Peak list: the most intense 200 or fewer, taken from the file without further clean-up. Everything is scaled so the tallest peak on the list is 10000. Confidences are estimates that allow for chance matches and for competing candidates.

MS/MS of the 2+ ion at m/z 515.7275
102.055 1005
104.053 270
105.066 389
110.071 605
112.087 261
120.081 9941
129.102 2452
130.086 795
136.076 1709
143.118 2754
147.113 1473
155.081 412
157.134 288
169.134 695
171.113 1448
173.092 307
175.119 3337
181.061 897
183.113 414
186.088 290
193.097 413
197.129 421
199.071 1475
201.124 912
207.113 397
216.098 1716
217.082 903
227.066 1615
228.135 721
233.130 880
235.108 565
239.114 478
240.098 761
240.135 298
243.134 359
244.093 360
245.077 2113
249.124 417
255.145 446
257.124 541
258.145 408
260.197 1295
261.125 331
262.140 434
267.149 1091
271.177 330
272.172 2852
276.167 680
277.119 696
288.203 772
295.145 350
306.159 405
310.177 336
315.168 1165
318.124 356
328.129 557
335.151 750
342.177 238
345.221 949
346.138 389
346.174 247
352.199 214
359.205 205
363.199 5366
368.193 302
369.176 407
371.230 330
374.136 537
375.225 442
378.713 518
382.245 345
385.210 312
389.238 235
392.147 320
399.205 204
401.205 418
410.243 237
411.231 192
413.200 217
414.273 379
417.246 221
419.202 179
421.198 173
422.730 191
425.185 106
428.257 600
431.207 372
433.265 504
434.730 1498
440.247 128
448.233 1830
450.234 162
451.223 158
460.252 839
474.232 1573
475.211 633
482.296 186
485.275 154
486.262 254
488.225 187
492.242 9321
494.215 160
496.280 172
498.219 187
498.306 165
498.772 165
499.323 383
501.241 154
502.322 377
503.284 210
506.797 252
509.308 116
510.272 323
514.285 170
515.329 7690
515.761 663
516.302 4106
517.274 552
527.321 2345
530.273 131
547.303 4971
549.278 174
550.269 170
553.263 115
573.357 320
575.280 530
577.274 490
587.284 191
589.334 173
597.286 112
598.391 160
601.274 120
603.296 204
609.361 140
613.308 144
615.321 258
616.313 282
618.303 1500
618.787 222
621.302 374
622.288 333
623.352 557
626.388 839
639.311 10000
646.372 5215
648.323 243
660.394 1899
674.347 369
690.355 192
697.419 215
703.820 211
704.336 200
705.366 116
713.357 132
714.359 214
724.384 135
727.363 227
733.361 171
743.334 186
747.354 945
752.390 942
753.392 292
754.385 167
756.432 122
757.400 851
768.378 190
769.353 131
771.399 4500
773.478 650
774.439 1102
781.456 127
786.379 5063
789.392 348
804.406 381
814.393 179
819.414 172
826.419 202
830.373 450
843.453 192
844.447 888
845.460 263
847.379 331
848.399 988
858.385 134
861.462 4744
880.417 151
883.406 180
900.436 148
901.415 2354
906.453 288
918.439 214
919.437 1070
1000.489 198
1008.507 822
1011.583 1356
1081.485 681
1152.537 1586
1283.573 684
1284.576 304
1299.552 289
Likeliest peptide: EDFFESTR
ID confidence: 0.99
Molecular formula: C45H63N11O17; Monoisotopic mass: 1029.4403 Da; Error: +0.1 ppm; Cleavages seen: 7 of 7; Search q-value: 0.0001; Protein match: Peptidase S1 domain-containing protein (g.1350, A0A1B6G4D0); Protein positions: 65-72
Annotated peaks: 102.06 a1, 112.09 imm. R-NH3, 120.08 imm. F, 175.12 y1, 217.08 a2, 227.07 b2-H2O, 245.08 b2, 276.17 y2, 346.17 y3-NH3, 363.20 y3, 374.14 b3-H2O, 392.15 b3, 474.23 y4-H2O, 475.21 y4-NH3, 492.24 y4, 621.30 y5-H2O, 622.29 y5-NH3, 639.31 y5, 769.35 y6-NH3, 786.38 y6, 901.42 y7
Probably mixed in: GISQVVLC[Carbamidomethyl]R (2+, m/z 516.29): 171.11 b2, 258.15 b3, 335.15 y2, 448.23 y3, 485.28 b5, 547.30 y4, 646.37 y5, 861.46 y7

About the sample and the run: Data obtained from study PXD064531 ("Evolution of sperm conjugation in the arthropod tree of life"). Recorded for this sample: organism: Cuerna striata; material: spermatostyles (pooled from several males); extract: SDS-PAGE gel slice, in-gel tryptic digest; fraction: gel slice 2. For digestion, trypsin was used. The instrument was Orbitrap Fusion Lumos.